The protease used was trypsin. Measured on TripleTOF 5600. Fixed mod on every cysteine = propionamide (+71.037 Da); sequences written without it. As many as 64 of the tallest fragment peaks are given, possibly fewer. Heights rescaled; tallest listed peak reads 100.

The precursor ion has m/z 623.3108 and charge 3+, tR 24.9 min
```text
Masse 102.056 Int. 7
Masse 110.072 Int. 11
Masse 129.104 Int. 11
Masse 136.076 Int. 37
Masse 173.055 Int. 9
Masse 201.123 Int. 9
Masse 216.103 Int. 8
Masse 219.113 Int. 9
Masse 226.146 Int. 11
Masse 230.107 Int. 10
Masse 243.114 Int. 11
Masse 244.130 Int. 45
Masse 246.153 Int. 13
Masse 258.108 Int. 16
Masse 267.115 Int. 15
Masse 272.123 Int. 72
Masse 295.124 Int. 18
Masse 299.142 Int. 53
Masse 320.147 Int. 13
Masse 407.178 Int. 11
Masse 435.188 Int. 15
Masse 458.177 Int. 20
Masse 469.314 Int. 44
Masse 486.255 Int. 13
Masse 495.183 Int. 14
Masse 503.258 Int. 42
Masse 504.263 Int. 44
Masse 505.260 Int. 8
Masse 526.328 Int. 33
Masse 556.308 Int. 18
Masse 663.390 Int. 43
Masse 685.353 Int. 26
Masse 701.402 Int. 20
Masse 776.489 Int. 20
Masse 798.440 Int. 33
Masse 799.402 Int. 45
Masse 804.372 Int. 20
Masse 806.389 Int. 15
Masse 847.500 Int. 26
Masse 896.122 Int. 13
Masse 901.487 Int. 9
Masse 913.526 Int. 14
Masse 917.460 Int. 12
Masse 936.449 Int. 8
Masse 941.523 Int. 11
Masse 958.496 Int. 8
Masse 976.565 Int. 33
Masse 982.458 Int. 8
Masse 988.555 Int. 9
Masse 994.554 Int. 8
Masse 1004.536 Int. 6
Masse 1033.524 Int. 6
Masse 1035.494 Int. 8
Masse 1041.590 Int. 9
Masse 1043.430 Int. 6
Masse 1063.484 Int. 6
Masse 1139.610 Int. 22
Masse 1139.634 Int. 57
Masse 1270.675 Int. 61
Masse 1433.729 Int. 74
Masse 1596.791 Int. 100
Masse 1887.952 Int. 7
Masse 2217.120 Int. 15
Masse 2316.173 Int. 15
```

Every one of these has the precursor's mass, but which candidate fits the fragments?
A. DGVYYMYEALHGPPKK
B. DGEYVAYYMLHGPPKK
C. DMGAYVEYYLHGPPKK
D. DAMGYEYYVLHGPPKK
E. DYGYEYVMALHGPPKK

Answer: A
Compare the matched b and y ions: 13 for A, 5 for B, 4 for C, 4 for D and 5 for E.

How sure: 90%
What each peak is: {"y13": 1596.791, "y12": 1433.729, "b3": 272.123, "y11": 1270.675, "a3": 244.130, "y4": 469.314, "y6": 663.390, "immonium Y": 136.076, "y5": 526.328, "y9": 976.565, "y8": 847.500, "y10": 1139.610, "y7": 776.489, "internal-YYM": 458.177, "b4": 435.188, "immonium H": 110.072, "y1-H2O": 129.104, "b2": 173.055, "immonium E": 102.056}